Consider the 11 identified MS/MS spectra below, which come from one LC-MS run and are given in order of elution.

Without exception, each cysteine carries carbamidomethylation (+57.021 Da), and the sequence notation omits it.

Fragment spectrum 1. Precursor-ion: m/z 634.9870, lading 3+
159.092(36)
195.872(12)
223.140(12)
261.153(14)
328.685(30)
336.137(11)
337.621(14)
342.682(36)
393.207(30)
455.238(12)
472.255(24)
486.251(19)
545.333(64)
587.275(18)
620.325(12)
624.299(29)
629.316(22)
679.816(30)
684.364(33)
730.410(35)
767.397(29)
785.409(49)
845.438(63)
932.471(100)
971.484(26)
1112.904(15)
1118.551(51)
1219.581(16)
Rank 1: LRHNYTWSDGQPVTTK (probable)
Mass error: +0.4 ppm; Cleavages seen: 7 of 15; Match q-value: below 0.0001; Source protein: Bacterial extracellular solute-binding protein (FEAC_15970, A0A0D8FTR0)
Fragment assignments: 545.33 (y5), 730.41 (y7), 845.44 (y8), 932.47 (y9), 1118.55 (y10), 1219.58 (y11), 261.15 (b4++), 684.36 (b5), 342.68 (b5++), 785.41 (b6), 393.21 (b6++), 971.48 (b7), 486.25 (b7++), 587.28 (b9++), 679.82 (b11++), 328.69 (y6-NH3++), 767.40 (b6-H2O), 629.32 (parent-NH3+++), 159.09 (imm(W))

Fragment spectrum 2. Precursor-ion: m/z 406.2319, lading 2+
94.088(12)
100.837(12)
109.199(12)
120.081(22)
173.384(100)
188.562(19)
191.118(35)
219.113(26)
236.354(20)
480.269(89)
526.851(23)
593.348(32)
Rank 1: FALPHAR (probable)
Mass error: -1.0 ppm; Cleavages seen: 2 of 6; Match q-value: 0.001; Source protein: ATP-dependent Clp protease proteolytic subunit (clpP1, A0A0D8FVW7)
Fragment assignments: 480.27 (y4), 593.35 (y5), 219.11 (b2), 191.12 (a2), 120.08 (imm(F))

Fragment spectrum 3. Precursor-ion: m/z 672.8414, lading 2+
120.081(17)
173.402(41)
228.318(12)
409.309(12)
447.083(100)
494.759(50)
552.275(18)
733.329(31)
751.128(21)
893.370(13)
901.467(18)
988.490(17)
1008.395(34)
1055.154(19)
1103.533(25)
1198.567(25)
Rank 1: GALDSPDREGSLK (probable)
Mass error: +0.1 ppm; Cleavages seen: 4 of 12; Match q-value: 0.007; Source protein: Vitamin B12-dependent ribonucleotide reductase (nrdJ, A0A0D8FYV7)
Fragment assignments: 901.47 (y8), 988.49 (y9), 494.76 (y9++), 1103.53 (y10), 552.28 (y10++), 1198.57 (b12)

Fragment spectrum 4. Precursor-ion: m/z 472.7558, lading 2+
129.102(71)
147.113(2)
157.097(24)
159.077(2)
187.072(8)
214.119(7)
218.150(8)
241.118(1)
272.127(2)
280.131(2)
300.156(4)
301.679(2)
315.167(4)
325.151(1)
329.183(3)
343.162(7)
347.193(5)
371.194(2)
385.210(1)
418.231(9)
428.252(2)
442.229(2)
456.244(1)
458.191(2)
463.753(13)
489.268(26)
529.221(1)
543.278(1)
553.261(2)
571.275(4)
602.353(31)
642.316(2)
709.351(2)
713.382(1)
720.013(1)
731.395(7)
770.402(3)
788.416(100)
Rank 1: GVGEIAAEAK (secure)
Mass error: -0.4 ppm; Cleavages seen: 8 of 9; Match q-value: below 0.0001; Source protein: aconitate hydratase (acoA3, A0A0D8FRU2)
Fragment assignments: 147.11 (y1), 218.15 (y2), 347.19 (y3), 418.23 (y4), 489.27 (y5), 602.35 (y6), 301.68 (y6++), 731.40 (y7), 788.42 (y8), 157.10 (b2), 214.12 (b3), 343.16 (b4), 456.24 (b5), 329.18 (y3-H2O), 713.38 (y7-H2O), 770.40 (y8-H2O), 325.15 (b4-H2O), 709.35 (b8-H2O), 129.10 (a2), 315.17 (a4), 428.25 (a5), 463.75 (parent-H2O++), 159.08 (internal GE-CO), 187.07 (internal GE), 272.13 (internal AAE), 300.16 (internal GEI), 371.19 (internal GEIA), 385.21 (internal EIAA)

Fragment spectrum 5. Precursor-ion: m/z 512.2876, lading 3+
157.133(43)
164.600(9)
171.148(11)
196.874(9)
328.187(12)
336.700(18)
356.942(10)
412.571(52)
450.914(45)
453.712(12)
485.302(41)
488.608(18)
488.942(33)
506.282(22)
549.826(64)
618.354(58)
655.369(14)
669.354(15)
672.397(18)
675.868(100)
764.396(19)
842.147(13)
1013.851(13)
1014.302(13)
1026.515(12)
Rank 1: AIDHEVVVPFRPR (secure)
Mass error: -0.4 ppm; Cleavages seen: 7 of 12; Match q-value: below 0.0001; Source protein: Transcription-repair-coupling factor (mfd, A0A0D8FXS6)
Fragment assignments: 672.40 (y5), 336.70 (y5++), 485.30 (y8++), 549.83 (y9++), 618.35 (y10++), 412.57 (y10+++), 675.87 (y11++), 450.91 (y11+++), 488.61 (y12+++), 764.40 (b7), 655.37 (y5-NH3), 328.19 (y5-NH3++), 157.13 (a2), 506.28 (parent-H2O+++)

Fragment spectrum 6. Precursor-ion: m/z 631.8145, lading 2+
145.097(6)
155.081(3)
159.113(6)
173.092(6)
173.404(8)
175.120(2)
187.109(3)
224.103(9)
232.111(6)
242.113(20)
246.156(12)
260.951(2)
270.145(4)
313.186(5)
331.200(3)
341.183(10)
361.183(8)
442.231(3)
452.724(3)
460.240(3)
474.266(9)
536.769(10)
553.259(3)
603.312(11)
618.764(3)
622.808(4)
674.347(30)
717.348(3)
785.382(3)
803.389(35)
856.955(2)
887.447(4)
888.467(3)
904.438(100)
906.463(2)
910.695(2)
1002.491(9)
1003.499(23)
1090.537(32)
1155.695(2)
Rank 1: ATSVTEAELDAR (secure)
Mass error: -0.4 ppm; Cleavages seen: 10 of 11; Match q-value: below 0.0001; Source protein: Long-chain-fatty-acid--CoA ligase (lcfB2, A0A0D8FU49)
Fragment assignments: 175.12 (y1), 246.16 (y2), 361.18 (y3), 474.27 (y4), 603.31 (y5), 674.35 (y6), 803.39 (y7), 904.44 (y8), 452.72 (y8++), 1003.50 (y9), 1090.54 (y10), 173.09 (b2), 460.24 (b5), 785.38 (y7-H2O), 536.77 (y10-H2O++), 155.08 (b2-H2O), 242.11 (b3-H2O), 341.18 (b4-H2O), 442.23 (b5-H2O), 145.10 (a2), 622.81 (parent-H2O++), 159.11 (internal SV-CO), 187.11 (internal SV)

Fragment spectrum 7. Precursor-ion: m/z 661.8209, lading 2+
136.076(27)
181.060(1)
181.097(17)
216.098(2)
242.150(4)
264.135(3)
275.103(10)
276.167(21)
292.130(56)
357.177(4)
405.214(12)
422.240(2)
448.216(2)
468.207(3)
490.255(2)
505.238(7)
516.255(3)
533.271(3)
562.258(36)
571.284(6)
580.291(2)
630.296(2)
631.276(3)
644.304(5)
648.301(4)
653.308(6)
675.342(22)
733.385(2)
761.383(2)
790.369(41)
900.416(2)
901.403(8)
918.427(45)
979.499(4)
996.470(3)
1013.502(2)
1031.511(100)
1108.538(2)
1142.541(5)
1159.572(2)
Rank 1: YQLQDLGGGDTR (secure)
Mass error: +0.8 ppm; Cleavages seen: 9 of 11; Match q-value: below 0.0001; Source protein: Polyketide cyclase / dehydrase and lipid transport (FEAC_08220, A0A0D8FVR9)
Fragment assignments: 276.17 (y2), 448.22 (y4), 505.24 (y5), 562.26 (y6), 675.34 (y7), 790.37 (y8), 918.43 (y9), 1031.51 (y10), 516.26 (y10++), 1159.57 (y11), 580.29 (y11++), 292.13 (b2), 405.21 (b3), 533.27 (b4), 648.30 (b5), 761.38 (b6), 900.42 (y9-H2O), 901.40 (y9-NH3), 1013.50 (y10-H2O), 1142.54 (y11-NH3), 571.28 (y11-H2O++), 275.10 (b2-NH3), 631.28 (b5-NH3), 264.14 (a2), 733.39 (a6), 653.31 (parent-NH3++), 242.15 (internal QL), 357.18 (internal LQD), 136.08 (imm(Y))

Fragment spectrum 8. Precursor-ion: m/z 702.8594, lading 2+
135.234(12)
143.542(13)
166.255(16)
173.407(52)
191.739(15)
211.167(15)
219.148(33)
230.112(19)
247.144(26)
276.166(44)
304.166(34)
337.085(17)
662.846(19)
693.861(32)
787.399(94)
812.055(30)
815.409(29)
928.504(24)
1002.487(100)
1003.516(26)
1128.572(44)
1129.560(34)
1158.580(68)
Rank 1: FVGVGGTPSDELAR (probable)
Mass error: -0.2 ppm; Cleavages seen: 4 of 13; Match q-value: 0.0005; Source protein: Potassium-transporting ATPase ATP-binding subunit (kdpB2, A0A0D8FT20)
Fragment assignments: 787.40 (y7), 1002.49 (y10), 1158.58 (y12), 247.14 (b2), 304.17 (b3), 219.15 (a2), 693.86 (parent-H2O++)

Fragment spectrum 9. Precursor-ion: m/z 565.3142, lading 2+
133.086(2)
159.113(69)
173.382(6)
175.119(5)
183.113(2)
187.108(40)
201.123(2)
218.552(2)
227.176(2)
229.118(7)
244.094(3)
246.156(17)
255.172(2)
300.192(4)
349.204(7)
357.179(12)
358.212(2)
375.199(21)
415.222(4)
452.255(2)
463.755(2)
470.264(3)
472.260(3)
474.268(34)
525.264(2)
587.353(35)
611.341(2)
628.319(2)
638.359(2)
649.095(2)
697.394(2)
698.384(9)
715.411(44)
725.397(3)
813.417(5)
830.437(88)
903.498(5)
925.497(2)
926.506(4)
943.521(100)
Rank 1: SVLDQLVEAR (secure)
Mass error: -0.0 ppm; Cleavages seen: 8 of 9; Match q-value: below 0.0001; Source protein: MarR family protein (FEAC_28320, A0A0D8FT45)
Fragment assignments: 175.12 (y1), 246.16 (y2), 375.20 (y3), 474.27 (y4), 587.35 (y5), 715.41 (y6), 358.21 (y6++), 830.44 (y7), 943.52 (y8), 472.26 (y8++), 187.11 (b2), 300.19 (b3), 415.22 (b4), 697.39 (y6-H2O), 698.38 (y6-NH3), 349.20 (y6-H2O++), 813.42 (y7-NH3), 463.76 (y8-NH3++), 525.26 (b5-H2O), 159.11 (a2), 201.12 (internal LD-CO), 229.12 (internal LD), 244.09 (internal DQ), 357.18 (internal LDQ), 470.26 (internal LDQL)

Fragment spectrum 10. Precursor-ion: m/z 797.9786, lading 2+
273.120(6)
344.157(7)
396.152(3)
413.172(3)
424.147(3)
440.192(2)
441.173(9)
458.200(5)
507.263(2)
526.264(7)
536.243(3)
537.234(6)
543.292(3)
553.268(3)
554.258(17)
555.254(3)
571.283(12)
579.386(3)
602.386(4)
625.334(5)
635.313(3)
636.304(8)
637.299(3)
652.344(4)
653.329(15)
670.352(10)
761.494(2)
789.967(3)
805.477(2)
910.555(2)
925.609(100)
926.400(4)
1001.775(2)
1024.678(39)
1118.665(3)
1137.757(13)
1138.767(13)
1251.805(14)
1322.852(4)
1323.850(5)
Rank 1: TGNANLVPIIAALSLK (probable)
Mass error: -1.7 ppm; Cleavages seen: 6 of 15; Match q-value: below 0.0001; Source protein: Citramalate synthase (leuA2, A0A0D8FW24)
Fragment assignments: 602.39 (y6), 925.61 (y9), 1024.68 (y10), 1137.76 (y11), 1251.81 (y12), 1322.85 (y13), 273.12 (b3), 344.16 (b4), 458.20 (b5), 571.28 (b6), 670.35 (b7), 440.19 (b5-H2O), 441.17 (b5-NH3), 553.27 (b6-H2O), 554.26 (b6-NH3), 652.34 (b7-H2O), 653.33 (b7-NH3), 543.29 (a6), 579.39 (internal PIIAAL), 1138.77 (y11 13C), 1323.85 (y13 13C)

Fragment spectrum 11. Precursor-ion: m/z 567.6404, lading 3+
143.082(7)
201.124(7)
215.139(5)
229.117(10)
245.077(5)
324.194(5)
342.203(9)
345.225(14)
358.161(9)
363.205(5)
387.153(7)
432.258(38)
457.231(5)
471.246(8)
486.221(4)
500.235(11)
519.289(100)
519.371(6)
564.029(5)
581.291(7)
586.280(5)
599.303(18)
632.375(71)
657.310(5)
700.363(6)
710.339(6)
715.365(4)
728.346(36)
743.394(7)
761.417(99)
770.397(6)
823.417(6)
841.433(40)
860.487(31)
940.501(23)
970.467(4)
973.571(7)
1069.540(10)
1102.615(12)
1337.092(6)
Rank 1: AADELVELVELSSGLR (secure)
Mass error: +0.1 ppm; Cleavages seen: 11 of 15; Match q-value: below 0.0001; Source protein: MerR family regulatory protein (FEAC_03430, A0A0D8FXU3)
Fragment assignments: 345.23 (y3), 432.26 (y4), 519.29 (y5), 632.38 (y6), 761.42 (y7), 860.49 (y8), 973.57 (y9), 1102.62 (y10), 143.08 (b2), 387.15 (b4), 500.24 (b5), 599.30 (b6), 728.35 (b7), 841.43 (b8), 940.50 (b9), 1069.54 (b10), 581.29 (b6-H2O), 710.34 (b7-H2O), 823.42 (b8-H2O), 201.12 (internal LS), 229.12 (internal VE), 245.08 (internal DE), 324.19 (internal ELV-H2O), 342.20 (internal ELV), 358.16 (internal DEL), 457.23 (internal DELV), 471.25 (internal ELVE)

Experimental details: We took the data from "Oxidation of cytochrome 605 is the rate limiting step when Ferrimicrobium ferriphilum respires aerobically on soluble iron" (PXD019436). Sample: Ferrimicrobium acidiphilum DSM 19497. Sample details: strain: DSM 19497; material: cells. The protease used was trypsin. Data were collected with HCD fragmentation on Orbitrap Fusion.